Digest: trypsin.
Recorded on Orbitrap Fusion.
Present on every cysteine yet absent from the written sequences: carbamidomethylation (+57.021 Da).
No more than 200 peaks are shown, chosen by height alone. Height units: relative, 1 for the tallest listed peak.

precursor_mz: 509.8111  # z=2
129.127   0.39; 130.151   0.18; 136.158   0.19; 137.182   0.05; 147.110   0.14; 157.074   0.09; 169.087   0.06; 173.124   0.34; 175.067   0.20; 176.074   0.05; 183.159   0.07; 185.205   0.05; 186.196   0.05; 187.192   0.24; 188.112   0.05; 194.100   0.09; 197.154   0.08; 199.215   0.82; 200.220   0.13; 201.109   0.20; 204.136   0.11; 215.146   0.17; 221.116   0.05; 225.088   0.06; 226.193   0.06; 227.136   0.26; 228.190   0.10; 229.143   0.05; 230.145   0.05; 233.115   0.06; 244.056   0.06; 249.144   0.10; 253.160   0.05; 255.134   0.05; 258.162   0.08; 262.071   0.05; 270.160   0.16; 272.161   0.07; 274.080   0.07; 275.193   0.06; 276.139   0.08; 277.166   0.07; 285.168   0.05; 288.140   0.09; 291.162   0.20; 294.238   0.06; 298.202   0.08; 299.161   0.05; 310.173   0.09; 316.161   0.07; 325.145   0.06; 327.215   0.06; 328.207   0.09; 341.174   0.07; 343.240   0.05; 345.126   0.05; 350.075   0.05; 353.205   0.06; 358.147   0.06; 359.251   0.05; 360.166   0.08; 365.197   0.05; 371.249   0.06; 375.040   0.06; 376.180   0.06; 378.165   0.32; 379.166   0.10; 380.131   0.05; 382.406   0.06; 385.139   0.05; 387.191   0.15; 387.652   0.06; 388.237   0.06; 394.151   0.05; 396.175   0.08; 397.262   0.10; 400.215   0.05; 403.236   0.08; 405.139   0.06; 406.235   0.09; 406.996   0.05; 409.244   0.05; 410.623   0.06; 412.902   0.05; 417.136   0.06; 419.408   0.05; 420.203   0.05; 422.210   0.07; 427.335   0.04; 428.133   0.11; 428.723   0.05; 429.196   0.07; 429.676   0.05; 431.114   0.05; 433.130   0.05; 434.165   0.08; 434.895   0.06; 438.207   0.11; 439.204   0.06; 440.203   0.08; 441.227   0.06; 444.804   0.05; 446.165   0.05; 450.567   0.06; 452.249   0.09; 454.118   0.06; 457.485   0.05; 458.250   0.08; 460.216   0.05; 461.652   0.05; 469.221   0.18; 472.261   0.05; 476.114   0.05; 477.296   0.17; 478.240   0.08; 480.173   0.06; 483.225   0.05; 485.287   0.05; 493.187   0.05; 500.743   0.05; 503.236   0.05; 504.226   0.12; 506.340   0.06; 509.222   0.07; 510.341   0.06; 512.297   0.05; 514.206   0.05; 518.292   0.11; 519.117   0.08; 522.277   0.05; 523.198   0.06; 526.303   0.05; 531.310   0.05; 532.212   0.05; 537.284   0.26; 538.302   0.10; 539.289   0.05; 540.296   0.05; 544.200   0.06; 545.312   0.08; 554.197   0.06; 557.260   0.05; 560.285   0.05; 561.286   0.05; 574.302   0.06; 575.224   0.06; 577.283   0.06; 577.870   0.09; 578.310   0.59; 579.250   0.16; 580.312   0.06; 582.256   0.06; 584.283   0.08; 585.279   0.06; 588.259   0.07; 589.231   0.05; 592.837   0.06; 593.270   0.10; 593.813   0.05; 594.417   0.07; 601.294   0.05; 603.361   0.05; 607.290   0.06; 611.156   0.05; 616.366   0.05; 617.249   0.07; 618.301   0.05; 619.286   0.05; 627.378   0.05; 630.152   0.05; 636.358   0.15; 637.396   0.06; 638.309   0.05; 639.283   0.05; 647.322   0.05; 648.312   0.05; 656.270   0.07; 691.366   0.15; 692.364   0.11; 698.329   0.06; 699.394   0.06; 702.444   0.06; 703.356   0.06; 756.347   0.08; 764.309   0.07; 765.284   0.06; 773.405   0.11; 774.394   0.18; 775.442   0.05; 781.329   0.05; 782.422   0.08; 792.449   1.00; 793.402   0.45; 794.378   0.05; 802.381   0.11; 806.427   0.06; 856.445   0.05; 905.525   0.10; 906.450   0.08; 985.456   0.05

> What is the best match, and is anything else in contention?
IITITVSSGK
Probability correct: 0.99

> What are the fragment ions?
147.11 y1, 204.14 y2, 291.16 y3, 560.29 y6-H2O, 578.31 y6, 775.44 y8-NH3, 792.45 y8, 905.53 y9

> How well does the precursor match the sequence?
The expected m/z is 509.8108, making the error +0.6 ppm.

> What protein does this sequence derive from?
Peptidase S15 (Tery_0437, Q119C8), residues 521 to 530.

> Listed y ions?
y1, y2, y3, y6, y8 and y9.